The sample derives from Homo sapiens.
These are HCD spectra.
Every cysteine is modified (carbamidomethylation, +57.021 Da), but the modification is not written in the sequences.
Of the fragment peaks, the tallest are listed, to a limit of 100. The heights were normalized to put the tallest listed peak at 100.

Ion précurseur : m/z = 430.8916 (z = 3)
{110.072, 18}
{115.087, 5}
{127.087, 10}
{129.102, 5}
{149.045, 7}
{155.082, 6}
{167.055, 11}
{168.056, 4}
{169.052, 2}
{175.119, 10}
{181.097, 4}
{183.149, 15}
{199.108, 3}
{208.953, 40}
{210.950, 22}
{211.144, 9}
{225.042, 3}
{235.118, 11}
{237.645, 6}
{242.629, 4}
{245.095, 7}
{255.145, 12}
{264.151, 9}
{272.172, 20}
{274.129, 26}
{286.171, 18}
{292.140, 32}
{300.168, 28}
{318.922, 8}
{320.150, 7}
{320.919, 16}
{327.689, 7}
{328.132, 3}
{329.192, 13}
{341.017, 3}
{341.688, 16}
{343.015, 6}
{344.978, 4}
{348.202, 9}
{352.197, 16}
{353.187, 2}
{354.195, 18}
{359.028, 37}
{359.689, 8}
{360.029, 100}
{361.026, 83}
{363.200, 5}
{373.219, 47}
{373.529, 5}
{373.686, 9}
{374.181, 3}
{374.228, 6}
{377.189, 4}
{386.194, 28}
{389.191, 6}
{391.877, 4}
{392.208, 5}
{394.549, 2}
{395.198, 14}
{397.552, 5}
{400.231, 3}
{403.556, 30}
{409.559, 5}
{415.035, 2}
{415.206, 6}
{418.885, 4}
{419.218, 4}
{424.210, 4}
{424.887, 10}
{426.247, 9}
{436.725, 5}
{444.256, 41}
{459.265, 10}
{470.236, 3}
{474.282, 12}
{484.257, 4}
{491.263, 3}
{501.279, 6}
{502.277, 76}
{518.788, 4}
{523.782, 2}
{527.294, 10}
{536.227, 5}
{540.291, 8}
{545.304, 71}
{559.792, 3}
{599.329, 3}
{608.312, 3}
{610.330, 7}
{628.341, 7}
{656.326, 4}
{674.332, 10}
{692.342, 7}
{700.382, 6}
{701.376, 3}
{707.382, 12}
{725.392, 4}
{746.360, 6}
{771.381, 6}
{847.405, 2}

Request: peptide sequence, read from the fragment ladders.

Precursor at m/z 430.8916 and 3+, hence neutral mass 1289.653 Da.

y ions read from the C-terminal end; the starting point is water plus a proton (19.018):
y1 175.119: +156.101 = R
y2 272.172: +97.053 = P
y3 373.219: +101.047 = T
y4 444.256: +71.037 = A
y5 545.304: +101.048 = T
y6 692.342: +147.038 = M(+15.99)
Subtract the last y ion from the whole peptide (MH+): 598.32 = an unread stretch

We read the b series from the N-terminus, starting from a proton (1.007):
b2 155.082: +154.075 = a mass that would fit G + P
b3 292.140: +137.058 = H
b4 389.191: +97.051 = P
b5 502.277: +113.086 = L/I
b6 599.329: +97.052 = P
b7 746.360: +147.031 = M(+15.99)
b8 847.405: +101.045 = T

Combined: <gap 154.075>HPLPM[+15.9949]TATPR. These steps give only the mass of each gap. Read L as L or I.

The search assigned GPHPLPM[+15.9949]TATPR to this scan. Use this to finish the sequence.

- GP: calculated 154.074, observed 154.075
Total: 1289.655 Da calculated, 1289.653 Da from the precursor.

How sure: 99%
Peaks accounted for: b5 = 502.277, y5 = 545.304, y3 = 373.219, y4 = 444.256, b3 = 292.140, b6^2 = 300.168, y7-18^2 = 386.194, b3-18 = 274.129, y2 = 272.172, immonium H = 110.072, internal PL-28 = 183.149, y7^2 = 395.198, a5 = 474.282, y2-17 = 255.145, internal PH = 235.118, a2 = 127.087, y1 = 175.119, y5-18 = 527.294, y6-18 = 674.332, p-18^3 = 424.887, b7^2 = 373.686, y4-18 = 426.247, internal PL = 211.144, y5-18^2 = 264.151, internal HPL = 348.202, y6-64 = 628.341, y6 = 692.342, internal PM[+15.9949] = 245.095, b7 = 746.360, b8-18^2 = 415.206, b4 = 389.191, b2 = 155.082, y7-18 = 771.381, y7-64^2 = 363.200, p-64^3 = 409.559, internal TP-18 = 181.097, b8^2 = 424.210, y7-64 = 725.392, internal TP = 199.108, y11-18^2 = 608.312, y10-18^2 = 559.792, b6 = 599.329, y9-18^2 = 491.263, b8 = 847.405